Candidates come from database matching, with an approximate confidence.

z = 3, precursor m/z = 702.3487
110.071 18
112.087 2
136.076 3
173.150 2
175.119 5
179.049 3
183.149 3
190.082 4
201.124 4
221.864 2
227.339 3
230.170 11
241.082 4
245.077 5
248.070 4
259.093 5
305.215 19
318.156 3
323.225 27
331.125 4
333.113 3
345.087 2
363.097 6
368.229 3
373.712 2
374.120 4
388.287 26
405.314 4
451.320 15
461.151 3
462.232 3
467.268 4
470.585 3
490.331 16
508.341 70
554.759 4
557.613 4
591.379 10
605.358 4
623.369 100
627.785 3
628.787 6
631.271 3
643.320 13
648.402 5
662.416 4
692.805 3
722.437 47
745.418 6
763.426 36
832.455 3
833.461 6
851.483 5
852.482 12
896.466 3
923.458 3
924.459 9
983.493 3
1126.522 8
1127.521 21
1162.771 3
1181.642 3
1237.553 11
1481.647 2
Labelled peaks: y1 at 451.320, y2 at 508.341, y3 at 623.369, y4 at 722.437, y5 at 851.483, b2 at 490.331, b3 at 591.379, b4 at 648.402, b5 at 763.426, b6 at 923.458, b6++ at 462.232, b9++ at 627.785, y3-H2O at 605.358, y5-H2O at 833.461, b5-H2O at 745.418, a1 at 405.314, int EE-H2O at 241.082, int DE at 245.077, int C(cam)S at 248.070, int EE at 259.093, int GTGD at 331.125, int DC(cam)S-H2O at 345.087, int DC(cam)S at 363.097, int DEE at 374.120, int SDEE at 461.151, intact tag at 305.215
Interpretation: K(tmtpro)GTGDC(cam)SDEEVDGK(tmtpro), probability 98%
Modified residues: a TMTpro tag on K1, carbamidomethylation on C6 and a TMTpro tag on K14; Calculated mass: 2104.0240 Da; Bond coverage: 10 of 13; From protein: Myosin-9 (Myh9, Q62812); Protein's organism: Rattus norvegicus; Observed mass: 2104.024 Da; Order not fixed by the main ion series: K1-G2, S7-E9

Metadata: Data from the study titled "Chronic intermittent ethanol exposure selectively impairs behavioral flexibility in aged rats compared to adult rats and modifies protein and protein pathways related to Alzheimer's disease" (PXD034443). The sample was prepared from Rattus norvegicus. Sample conditions: material: hippocampus; time: young adult (8 weeks old at start); tmt mix: ethanol gavage and water gavage rats; fraction: 8. Proteolysis was carried out with trypsin. For these measurements the instrument was Q Exactive HF.